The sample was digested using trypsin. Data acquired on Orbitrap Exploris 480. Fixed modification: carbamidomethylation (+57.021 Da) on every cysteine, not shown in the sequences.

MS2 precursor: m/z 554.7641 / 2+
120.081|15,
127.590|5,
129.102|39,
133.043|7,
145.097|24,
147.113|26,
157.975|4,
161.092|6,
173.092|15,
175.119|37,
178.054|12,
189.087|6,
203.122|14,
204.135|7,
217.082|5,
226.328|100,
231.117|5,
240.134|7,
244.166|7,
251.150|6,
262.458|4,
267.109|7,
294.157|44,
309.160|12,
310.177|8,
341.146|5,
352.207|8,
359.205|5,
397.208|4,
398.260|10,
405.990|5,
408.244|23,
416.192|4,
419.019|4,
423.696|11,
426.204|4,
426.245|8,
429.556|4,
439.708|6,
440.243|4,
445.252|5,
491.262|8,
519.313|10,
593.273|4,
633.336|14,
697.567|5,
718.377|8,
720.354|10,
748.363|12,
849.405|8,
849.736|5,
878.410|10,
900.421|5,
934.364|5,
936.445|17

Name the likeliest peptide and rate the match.
TASTN[Deamidated]STAQAR
Confidence: confident

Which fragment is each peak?
a2 145.097, b2 173.092, y1 175.119, y4 445.252, y6 633.336, y7 748.363, y8 849.405, y9 936.445

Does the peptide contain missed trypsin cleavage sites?
None.

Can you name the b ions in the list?
b2.

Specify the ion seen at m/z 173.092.
That's b2 at m/z 173.092, in other words the first 2 residues (TA), charge 1+.